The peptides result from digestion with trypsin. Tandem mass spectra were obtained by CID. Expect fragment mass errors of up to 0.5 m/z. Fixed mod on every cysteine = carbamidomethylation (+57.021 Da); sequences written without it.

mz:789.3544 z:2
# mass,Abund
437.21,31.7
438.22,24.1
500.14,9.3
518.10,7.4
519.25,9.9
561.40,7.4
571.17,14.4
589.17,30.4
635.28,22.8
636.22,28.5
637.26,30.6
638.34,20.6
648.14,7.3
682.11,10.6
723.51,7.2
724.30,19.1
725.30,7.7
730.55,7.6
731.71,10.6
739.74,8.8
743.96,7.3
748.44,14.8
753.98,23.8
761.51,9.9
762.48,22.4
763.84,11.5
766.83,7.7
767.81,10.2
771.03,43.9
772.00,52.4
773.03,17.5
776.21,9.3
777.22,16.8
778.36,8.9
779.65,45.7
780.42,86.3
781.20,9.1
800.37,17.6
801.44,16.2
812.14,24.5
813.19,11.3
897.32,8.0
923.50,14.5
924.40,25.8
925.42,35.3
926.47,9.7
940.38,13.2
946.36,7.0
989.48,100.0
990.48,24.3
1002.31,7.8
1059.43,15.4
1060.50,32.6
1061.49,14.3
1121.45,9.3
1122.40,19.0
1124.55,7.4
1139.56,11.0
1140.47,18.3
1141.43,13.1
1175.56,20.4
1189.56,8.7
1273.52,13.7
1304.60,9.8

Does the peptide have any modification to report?
No, nothing to report.

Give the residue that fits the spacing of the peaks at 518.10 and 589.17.
The gap comes to 71.07. The residue that fits is alanine (A), residue mass 71.04.

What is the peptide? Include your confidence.
SDAEDAPMEIDVSAK 99%

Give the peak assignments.
  500.14 b5-H2O
  518.10 b5
  519.25 y5
  561.40 a6
  571.17 b6-H2O
  589.17 b6
  761.51 y7
  780.42 p-H2O++
  946.36 b9
  989.48 y9
  990.48 y9 isotope
  1059.43 b10
  1060.50 y10
  1061.49 y10 isotope
  1175.56 y11
  1273.52 b12
  1304.60 y12

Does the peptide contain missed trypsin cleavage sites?
Missed cleavages: none.

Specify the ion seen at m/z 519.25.
mz=519.25; ion=y5; description=the last 5 residues (DVSAK), charge 1+

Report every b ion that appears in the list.
b5, b6, b9, b10 and b12.